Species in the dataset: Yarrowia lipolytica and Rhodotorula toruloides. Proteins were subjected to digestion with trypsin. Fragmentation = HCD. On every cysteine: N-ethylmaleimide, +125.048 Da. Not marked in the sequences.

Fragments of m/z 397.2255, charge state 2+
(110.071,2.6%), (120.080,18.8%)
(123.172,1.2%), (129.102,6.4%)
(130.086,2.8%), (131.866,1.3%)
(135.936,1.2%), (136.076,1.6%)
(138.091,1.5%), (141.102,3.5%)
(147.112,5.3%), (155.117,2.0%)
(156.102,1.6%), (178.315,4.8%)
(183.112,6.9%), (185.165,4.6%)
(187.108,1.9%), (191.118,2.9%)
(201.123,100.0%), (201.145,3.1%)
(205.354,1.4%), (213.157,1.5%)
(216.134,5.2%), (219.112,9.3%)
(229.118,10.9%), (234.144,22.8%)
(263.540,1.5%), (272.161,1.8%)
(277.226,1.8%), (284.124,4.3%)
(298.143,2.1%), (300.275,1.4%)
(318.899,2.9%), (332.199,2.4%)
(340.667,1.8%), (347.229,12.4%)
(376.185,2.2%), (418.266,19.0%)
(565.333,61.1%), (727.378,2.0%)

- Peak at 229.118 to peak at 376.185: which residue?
  Observed 147.067, residue mass 147.068, matched to phenylalanine (F).

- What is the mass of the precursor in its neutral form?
  With 1.00728 as the proton mass, (m/z − 1.00728) × 2 = 792.436 Da.

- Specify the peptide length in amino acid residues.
  The peptide is 7 residues long.

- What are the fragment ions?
  Imm-F (120.080), y1-18 (129.102), y1-17 (130.086), y1 (147.112), int. FA-28 (191.118), a2 (201.123), y2-18 (216.134), int. FA (219.112), b2 (229.118), y2 (234.144), int. ALS (272.161), int. LFA (332.199), y3 (347.229), b3 (376.185), y4 (418.266), y5 (565.333)

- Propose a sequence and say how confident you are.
  1. DLFALSK, 95%

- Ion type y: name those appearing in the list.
  y1, y2, y3, y4 and y5.